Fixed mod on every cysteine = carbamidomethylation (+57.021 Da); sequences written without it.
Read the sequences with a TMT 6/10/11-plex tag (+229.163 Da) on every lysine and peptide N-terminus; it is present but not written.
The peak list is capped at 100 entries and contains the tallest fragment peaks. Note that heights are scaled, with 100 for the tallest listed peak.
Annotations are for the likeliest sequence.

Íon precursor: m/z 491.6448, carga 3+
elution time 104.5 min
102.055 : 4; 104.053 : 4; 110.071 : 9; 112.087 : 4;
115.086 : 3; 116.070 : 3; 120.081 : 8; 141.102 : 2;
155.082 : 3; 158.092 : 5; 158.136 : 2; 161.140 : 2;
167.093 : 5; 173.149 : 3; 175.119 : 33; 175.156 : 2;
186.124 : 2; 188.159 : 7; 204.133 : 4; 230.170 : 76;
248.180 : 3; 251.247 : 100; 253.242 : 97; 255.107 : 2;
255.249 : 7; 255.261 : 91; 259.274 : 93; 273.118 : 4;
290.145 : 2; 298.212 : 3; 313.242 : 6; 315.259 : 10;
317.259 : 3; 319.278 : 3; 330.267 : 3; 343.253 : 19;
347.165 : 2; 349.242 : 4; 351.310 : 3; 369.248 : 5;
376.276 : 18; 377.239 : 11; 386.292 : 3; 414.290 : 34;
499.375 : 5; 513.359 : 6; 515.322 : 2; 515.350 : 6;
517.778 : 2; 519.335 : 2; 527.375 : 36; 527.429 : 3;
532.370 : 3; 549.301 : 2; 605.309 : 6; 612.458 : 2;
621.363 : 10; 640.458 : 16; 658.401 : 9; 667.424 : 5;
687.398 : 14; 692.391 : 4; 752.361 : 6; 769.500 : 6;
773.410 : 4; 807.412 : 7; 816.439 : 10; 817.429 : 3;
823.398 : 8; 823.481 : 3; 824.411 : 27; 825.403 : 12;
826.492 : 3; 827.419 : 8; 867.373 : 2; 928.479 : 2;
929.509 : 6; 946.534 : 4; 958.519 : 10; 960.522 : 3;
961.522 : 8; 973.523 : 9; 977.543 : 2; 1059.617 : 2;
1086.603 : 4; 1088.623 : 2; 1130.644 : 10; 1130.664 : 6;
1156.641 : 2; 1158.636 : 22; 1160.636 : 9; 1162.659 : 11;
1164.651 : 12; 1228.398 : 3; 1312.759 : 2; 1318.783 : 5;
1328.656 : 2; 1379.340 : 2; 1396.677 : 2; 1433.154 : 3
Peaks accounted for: 376.276 = y1 +K, 532.370 = y2 +R, 1130.664 = y8, 343.253 = b1 +I, 414.290 = b2 +A, 527.375 = b3 +L, 640.458 = b4 +L, 769.500 = b5 +E, 515.350 = y2-NH3, 687.398 = y4-NH3, 816.439 = y5-NH3, 315.259 = a1, 386.292 = a2, 499.375 = a3, 102.055 = immonium E, 112.087 = immonium R-NH3, 230.170 = intact tag
Proposed peptide: IALLEGDRK - 99%
Chemical formula: C60[13C]8H119N15[15N]2O18
Calculated mass: 1471.9128 Da
Precursor error: -0.2 ppm
Bonds covered: 7 of 8
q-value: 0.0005
Taxon: Mytilus galloprovincialis
Neutral mass: 1471.913 Da
Order not fixed by the main ion series: G6-D7

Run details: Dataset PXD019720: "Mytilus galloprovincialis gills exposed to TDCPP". Sample: Mytilus galloprovincialis. Digestion: trypsin. Data acquired on LTQ Orbitrap Elite.